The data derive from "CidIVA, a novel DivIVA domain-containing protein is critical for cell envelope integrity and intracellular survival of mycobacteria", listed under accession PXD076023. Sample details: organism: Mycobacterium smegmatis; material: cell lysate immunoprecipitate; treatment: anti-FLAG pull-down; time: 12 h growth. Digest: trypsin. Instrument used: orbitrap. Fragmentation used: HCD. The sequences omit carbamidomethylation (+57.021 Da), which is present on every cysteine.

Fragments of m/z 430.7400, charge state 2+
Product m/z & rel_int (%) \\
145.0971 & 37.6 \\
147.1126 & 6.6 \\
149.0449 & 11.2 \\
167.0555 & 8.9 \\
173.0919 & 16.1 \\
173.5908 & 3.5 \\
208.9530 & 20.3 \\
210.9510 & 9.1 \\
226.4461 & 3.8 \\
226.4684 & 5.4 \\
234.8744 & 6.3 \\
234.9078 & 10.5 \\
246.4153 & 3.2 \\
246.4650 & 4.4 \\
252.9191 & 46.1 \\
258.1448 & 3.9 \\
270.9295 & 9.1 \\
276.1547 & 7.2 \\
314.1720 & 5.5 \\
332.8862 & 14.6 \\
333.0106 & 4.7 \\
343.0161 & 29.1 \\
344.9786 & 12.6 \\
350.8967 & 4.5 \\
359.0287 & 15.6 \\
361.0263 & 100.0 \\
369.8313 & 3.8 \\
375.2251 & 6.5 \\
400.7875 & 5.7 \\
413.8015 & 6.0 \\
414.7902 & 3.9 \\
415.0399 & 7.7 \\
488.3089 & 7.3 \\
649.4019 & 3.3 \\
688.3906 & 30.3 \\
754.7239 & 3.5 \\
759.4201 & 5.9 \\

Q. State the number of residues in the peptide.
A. Residues: 8.

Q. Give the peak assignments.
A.
147.1126 y1 +K
276.1547 y2 +E
375.2251 y3 +V
488.3089 y4 +L
688.3906 y6 +AE
759.4201 y7 +A
173.0919 b2 +TA
258.1448 y2-H2O
145.0971 a2
314.1720 int(AEL)

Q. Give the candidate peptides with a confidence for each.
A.
* TAAELVEK, 99%

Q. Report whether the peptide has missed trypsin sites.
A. No, none.

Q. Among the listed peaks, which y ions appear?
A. y1, y2, y3, y4, y6 and y7.

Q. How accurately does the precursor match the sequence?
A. Computed m/z 430.7398, giving +0.4 ppm error.

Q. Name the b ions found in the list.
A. b2.